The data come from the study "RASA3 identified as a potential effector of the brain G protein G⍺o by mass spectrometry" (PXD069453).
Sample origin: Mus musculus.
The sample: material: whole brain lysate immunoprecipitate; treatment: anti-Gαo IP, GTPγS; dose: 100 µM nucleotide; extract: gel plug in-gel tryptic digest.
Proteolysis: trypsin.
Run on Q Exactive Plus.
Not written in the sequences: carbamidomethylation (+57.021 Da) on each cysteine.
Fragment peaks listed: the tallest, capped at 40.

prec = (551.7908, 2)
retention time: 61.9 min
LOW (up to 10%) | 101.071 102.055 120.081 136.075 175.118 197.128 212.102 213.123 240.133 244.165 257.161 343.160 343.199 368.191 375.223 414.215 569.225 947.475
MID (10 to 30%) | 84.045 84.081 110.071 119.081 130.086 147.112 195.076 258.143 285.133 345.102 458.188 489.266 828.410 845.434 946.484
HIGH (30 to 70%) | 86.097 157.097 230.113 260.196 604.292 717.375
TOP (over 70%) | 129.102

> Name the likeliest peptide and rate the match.
GVTQIDNDLK (confidence 0.99)

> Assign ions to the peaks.
84.045 imm Q-NH3
84.081 imm K-NH3
86.097 imm L/I
101.071 imm Q
129.102 a(2)
130.086 y(1)-NH3
147.112 y(1)
157.097 b(2)
212.102 int TQ-H2O
230.113 int TQ
240.133 b(3)-H2O
258.143 b(3)
260.196 y(2)
343.160 int IDN
343.199 int TQI
345.102 int DND
368.191 b(4)-H2O
375.223 y(3)
414.215 y(7)-H2O++
458.188 int IDND
489.266 y(4)
604.292 y(5)
717.375 y(6)
828.410 y(7)-NH3
845.434 y(7)
946.484 y(8)

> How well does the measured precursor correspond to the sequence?
Error in ppm: +0.4 (calculated m/z 551.7906).

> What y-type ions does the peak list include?
y1, y2, y3, y4, y5, y6, y7 and y8.